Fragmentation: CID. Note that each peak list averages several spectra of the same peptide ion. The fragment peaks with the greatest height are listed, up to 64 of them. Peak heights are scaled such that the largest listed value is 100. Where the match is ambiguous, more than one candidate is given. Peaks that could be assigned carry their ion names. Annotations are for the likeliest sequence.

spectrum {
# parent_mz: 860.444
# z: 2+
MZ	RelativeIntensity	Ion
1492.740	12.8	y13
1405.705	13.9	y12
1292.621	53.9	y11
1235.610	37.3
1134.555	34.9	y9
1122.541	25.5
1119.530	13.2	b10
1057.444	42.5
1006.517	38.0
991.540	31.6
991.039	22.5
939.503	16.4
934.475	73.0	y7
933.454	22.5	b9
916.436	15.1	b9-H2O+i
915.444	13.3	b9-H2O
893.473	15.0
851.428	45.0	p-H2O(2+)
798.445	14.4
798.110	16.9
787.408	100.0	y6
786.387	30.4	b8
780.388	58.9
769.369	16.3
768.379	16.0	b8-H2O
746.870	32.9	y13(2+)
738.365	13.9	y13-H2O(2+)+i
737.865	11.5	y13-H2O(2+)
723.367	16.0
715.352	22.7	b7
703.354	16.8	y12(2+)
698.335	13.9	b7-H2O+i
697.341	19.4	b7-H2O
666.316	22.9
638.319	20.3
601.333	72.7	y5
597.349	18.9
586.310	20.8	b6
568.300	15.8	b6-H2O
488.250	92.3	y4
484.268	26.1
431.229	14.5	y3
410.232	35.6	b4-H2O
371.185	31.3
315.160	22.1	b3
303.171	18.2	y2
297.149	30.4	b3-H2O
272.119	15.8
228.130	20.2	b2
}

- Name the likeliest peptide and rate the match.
  NLSLGTEAFWLGQQR
P(correct): 99%

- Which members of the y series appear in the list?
  y2, y3, y4, y5, y6, y7, y9, y11, y12 and y13.

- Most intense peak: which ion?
  The annotation at m/z 787.408 is y6, which stands for the last 6 residues (WLGQQR), charge 1+.

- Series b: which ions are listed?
  b2, b3, b6, b7, b8, b9 and b10.